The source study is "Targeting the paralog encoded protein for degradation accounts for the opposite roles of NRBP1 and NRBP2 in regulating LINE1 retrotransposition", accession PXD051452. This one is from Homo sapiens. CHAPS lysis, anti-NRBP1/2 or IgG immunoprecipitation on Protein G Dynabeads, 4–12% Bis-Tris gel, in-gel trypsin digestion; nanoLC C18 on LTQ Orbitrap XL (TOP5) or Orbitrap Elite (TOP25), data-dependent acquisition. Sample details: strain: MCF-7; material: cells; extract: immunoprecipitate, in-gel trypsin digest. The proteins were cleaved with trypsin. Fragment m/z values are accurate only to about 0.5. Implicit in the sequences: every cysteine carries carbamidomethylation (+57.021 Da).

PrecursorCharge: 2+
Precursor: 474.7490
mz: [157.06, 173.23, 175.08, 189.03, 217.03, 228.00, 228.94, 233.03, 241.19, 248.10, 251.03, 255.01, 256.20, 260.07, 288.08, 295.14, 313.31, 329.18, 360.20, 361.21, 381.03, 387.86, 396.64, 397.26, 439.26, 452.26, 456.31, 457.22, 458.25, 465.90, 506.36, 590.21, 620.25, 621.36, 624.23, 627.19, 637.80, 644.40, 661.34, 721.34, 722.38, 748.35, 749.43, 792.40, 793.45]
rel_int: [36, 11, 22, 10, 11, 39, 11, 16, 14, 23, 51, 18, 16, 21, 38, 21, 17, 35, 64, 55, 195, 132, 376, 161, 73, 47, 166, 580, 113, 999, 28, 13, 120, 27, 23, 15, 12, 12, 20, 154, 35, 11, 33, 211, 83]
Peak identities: y1 = 175.08, b3 = 228.00, y2 = 288.08, b4 = 329.18, y6-H2O++ = 387.86, y6++ = 396.64, p-H2O++ = 465.90, y3 = 506.36, y4 = 620.25, y4 isotope = 621.36, y5 = 721.34, y5 isotope = 722.38, y6 = 792.40, y6 isotope = 793.45
ID: GVATNW(diox)LR
Posterior probability: 85%
Molecular formula: C41H65N13O13; Precursor error: +1.0 ppm; Backbone bonds with an ion: 6 of 7; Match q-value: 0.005; Protein match: NADPH--cytochrome P450 reductase (POR, P16435); Residues whose order the peaks leave open: G1-V2